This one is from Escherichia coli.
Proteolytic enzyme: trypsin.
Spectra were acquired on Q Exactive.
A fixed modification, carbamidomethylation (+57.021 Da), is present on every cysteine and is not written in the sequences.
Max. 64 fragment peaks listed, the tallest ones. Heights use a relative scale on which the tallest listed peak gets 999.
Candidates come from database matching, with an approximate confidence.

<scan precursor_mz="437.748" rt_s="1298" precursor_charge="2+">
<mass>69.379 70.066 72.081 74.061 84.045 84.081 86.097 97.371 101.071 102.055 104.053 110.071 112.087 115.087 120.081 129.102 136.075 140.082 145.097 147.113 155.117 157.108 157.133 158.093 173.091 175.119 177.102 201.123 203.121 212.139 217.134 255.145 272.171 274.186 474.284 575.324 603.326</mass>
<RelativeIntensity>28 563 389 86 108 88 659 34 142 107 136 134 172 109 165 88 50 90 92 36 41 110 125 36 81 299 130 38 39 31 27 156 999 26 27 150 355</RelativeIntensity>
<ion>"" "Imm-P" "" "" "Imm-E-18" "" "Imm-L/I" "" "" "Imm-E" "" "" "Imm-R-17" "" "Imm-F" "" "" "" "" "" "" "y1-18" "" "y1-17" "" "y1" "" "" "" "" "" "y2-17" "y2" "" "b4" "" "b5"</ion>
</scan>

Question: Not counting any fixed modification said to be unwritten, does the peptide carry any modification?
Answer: No reportable modification.

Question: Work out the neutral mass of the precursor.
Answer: 873.481 Da, calculated as (m/z − 1.00728) × 2.

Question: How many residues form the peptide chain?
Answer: It contains 7 residues.

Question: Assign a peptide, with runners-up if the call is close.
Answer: RFGIEPR
Estimated confidence: fairly high, 95%

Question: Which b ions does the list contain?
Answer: b4 and b5.

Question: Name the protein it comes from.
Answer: NADP-dependent malic enzyme (maeB, P76558), residues 622 to 628.

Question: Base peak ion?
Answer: The peak at m/z 272.171 belongs to y2, i.e. the last 2 residues (PR), charge 1+.

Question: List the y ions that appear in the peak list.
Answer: y1 and y2.